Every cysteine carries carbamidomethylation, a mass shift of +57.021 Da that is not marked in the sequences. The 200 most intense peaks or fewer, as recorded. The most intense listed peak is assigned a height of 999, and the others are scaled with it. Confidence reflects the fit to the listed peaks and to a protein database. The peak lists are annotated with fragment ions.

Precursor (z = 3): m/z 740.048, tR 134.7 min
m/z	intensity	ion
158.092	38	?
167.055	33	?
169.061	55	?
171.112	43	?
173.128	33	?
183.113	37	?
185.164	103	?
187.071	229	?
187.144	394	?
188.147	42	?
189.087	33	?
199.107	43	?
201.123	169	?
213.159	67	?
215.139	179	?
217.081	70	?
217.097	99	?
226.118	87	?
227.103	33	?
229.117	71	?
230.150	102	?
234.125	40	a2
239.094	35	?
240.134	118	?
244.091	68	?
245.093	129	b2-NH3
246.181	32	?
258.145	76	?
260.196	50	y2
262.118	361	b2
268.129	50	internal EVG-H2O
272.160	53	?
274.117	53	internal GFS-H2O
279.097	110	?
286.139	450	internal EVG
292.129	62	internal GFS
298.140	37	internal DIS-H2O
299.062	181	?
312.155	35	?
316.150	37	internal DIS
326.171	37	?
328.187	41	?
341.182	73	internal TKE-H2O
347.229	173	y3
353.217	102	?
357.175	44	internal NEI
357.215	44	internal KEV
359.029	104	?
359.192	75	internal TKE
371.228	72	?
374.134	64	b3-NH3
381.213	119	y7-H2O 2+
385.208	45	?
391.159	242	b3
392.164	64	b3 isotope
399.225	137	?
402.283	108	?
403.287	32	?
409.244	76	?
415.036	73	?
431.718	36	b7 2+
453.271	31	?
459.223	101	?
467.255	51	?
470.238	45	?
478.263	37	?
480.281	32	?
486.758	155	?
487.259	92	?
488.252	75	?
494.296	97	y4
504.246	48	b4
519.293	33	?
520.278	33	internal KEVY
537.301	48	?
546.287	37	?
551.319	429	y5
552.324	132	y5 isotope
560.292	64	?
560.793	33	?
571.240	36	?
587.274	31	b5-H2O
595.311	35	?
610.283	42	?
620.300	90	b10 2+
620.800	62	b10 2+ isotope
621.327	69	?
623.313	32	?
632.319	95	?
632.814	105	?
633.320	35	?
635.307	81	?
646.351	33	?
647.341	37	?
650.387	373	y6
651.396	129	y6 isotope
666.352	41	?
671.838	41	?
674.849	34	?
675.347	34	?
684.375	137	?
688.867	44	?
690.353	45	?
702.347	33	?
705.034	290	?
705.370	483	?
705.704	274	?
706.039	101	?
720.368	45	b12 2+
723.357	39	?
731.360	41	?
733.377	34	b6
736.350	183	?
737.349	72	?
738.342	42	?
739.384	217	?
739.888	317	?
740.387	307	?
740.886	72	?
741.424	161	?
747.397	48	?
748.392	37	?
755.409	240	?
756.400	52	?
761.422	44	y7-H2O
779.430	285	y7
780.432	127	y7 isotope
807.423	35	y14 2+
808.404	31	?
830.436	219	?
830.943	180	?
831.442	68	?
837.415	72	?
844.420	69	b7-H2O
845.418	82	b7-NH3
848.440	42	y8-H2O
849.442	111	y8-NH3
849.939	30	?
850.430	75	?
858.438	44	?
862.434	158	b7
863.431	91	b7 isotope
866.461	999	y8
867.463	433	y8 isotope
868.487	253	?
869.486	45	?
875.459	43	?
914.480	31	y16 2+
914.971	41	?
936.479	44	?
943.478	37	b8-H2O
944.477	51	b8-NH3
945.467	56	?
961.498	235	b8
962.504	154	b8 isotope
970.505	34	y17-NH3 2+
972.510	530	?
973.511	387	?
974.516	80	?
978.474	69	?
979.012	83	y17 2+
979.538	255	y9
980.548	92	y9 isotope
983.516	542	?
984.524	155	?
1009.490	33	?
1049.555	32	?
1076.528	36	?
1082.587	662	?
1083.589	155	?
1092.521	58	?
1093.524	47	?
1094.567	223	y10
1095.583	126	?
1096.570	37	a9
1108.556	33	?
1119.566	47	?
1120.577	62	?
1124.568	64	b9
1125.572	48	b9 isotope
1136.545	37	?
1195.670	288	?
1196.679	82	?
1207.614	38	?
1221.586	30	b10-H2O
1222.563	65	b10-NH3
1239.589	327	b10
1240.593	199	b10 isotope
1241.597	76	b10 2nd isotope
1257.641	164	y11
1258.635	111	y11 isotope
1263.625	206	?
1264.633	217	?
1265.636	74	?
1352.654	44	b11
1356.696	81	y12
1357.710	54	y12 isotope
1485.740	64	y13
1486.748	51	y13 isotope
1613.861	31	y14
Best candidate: FNEITKEVYDISEVGFSIK (confident, 99%)
Mods: none; Monoisotopic mass: 2217.1205 Da; Share of listed intensity explained: 40%; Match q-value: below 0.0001; Source protein: Uncharacterized protein aq_820 (aq_820, O67001); Location: 102-120; Observed mass: 2217.122 Da; Residues the ladder does not order: F1-N2, I18-K19

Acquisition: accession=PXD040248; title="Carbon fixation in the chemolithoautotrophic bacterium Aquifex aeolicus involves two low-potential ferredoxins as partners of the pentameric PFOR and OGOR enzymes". In terms of species, the sample is from Aquifex aeolicus. The protease here was trypsin. Run on Q Exactive, fragmented with HCD.